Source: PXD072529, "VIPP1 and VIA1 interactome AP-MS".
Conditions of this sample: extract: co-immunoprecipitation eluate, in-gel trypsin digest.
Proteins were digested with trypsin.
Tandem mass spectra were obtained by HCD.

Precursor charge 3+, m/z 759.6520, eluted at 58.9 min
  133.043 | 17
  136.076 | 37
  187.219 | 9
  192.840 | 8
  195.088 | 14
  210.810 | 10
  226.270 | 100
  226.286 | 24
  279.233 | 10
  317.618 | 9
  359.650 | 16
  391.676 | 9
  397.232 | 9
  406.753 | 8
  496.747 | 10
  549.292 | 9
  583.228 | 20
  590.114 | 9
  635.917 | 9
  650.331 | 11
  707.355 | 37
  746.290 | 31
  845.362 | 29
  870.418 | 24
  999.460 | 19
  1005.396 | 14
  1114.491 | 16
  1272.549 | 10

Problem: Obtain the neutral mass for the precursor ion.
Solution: 2275.934 Da, which is the difference m/z − 1.00728 multiplied by 3.

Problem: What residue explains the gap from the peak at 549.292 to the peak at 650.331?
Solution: The spacing of 101.039 matches threonine (T), whose residue mass is 101.048.

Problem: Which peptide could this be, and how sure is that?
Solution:
  GHN(+0.98)C(+57.02)IYVC(+57.02)GTDEYGTATETK [0.95]

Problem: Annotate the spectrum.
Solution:
imm(C(cam)): 133.043
imm(Y): 136.076
b2: 195.088
y5: 549.292
b5: 583.228
y6: 650.331
y7: 707.355
b6: 746.290
b7: 845.362
y8: 870.418
y9: 999.460
b8: 1005.396
y10: 1114.491
y12: 1272.549

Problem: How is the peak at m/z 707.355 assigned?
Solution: That's y7 at m/z 707.355, in other words the last 7 residues (GTATETK), charge 1+.

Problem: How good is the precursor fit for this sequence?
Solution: The calculated m/z equals 759.6527; accordingly, the error equals -0.9 ppm.

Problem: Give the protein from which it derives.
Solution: methionine--tRNA ligase (CHLRE_02g087950v5, A0A2K3E124, Chlamydomonas reinhardtii), residues 238 to 257.

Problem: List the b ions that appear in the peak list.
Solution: b2, b5, b6, b7 and b8.